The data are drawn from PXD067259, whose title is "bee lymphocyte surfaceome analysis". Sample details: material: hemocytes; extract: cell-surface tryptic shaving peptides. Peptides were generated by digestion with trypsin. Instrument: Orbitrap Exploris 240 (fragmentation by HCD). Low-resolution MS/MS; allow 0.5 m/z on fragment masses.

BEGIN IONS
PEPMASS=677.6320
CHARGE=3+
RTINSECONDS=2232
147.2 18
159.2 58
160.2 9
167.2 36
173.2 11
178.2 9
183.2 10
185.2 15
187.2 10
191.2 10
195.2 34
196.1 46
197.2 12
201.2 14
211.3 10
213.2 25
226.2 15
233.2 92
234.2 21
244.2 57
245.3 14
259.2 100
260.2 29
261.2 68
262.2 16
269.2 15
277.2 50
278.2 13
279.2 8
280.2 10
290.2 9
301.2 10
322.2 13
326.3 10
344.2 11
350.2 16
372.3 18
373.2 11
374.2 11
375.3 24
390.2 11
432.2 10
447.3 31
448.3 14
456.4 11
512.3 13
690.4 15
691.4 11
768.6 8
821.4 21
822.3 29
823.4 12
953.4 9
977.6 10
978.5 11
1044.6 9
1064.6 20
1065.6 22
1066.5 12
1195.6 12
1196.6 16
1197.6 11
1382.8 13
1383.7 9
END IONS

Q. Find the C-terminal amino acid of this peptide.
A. That is lysine (K).

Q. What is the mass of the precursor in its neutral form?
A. The neutral mass is 2029.874 Da, from (m/z − 1.00728) × 3.

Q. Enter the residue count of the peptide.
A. 16 residues.

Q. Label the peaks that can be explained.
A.
m/z 147.2: y1
m/z 159.2: Imm-W
m/z 226.2: y2-H2O
m/z 244.2: y2
m/z 259.2: b2-H2O
m/z 277.2: b2
m/z 372.3: b3-H2O
m/z 375.3: y3
m/z 390.2: b3
m/z 512.3: y4
m/z 821.4: y13^2
m/z 977.6: y8
m/z 1064.6: y9
m/z 1195.6: y10

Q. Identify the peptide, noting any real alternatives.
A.
* EM(ox)LPYWMSSSQYHMPK	0.99

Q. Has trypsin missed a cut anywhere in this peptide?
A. None.

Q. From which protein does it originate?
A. Hexamerin 70c (Hex70c, A0A8U1C2Y4), residues 239 to 254.

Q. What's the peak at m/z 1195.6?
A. m/z: 1195.6 | Ion: y10 | Description: the last 10 residues (MSSSQYHMPK), charge 1+

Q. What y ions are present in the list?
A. y1, y2, y3, y4, y8, y9, y10 and y13.